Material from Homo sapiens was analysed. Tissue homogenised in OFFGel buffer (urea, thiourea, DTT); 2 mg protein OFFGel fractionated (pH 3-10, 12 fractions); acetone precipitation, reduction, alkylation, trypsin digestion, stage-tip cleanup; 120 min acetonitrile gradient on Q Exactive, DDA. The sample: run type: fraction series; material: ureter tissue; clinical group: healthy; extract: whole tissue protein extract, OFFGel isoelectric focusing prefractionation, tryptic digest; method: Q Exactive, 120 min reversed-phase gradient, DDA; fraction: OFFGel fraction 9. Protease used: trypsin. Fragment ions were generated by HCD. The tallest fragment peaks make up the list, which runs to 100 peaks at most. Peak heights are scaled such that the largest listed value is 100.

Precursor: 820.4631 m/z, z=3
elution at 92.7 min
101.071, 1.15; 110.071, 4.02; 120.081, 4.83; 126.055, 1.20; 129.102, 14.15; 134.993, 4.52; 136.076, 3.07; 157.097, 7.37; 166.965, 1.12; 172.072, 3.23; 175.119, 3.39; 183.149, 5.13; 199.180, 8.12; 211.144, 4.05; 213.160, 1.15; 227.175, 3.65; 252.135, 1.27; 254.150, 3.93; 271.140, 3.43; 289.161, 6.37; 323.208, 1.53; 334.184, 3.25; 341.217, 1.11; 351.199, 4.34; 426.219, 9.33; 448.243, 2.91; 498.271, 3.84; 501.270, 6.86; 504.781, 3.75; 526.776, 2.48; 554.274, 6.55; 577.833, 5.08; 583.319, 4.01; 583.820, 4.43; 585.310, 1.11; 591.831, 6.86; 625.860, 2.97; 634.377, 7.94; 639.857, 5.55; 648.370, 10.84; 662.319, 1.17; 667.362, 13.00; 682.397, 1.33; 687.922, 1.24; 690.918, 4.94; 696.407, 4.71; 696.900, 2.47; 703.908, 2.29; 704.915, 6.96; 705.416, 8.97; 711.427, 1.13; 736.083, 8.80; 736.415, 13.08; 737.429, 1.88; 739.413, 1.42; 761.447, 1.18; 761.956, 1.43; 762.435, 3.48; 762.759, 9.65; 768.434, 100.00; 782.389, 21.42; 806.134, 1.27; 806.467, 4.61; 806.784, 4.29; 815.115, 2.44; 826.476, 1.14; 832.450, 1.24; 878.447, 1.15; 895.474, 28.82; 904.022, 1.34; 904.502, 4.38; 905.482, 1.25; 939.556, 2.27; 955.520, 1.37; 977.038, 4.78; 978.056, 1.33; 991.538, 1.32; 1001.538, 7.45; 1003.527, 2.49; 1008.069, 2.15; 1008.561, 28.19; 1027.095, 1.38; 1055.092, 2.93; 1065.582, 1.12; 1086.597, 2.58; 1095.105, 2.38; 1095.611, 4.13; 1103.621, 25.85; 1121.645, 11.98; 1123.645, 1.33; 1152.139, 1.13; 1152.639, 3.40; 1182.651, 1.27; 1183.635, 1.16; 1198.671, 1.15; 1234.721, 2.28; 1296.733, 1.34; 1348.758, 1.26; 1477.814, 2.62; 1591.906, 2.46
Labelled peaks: 101.071 (Q immonium), 110.071 (H immonium), 120.081 (F immonium), 129.102 (a1), 157.097 (b1), 175.119 (y1), 199.180 (internal LL-CO), 227.175 (internal LL), 252.135 (internal PPG), 254.150 (b2), 289.161 (y2), 323.208 (a3), 334.184 (y5^2), 341.217 (internal NLL), 351.199 (b3), 426.219 (y3), 448.243 (y7^2), 498.271 (internal PPGVF), 504.781 (y8^2), 554.274 (y4), 667.362 (y5), 736.083 (y19^3), 736.415 (y19^3 M+1), 739.413 (y12^2), 768.434 (y20^3), 782.389 (y6), 878.447 (y7-NH3), 895.474 (y7), 977.038 (y16^2), 991.538 (y8-NH3), 1008.561 (y8), 1055.092 (y18^2), 1095.105 (y19-NH3^2), 1095.611 (y19-NH3^2 M+1), 1103.621 (y19^2), 1121.645 (y9), 1152.139 (y20^2), 1234.721 (y10), 1348.758 (y11), 1477.814 (y12)
First choice: [+43.0058]-IPPGVFSKLENLLLLDLQHNR
P(correct): 0.99
Could also be: n/a
Intensity explained: 66%
Bonds covered: 16 of 20
From protein: Prolargin (PRELP, P51888)
Position in protein: 186-206
Taxon: Homo sapiens
Residues whose order the peaks leave open: G4-V5, F6-L9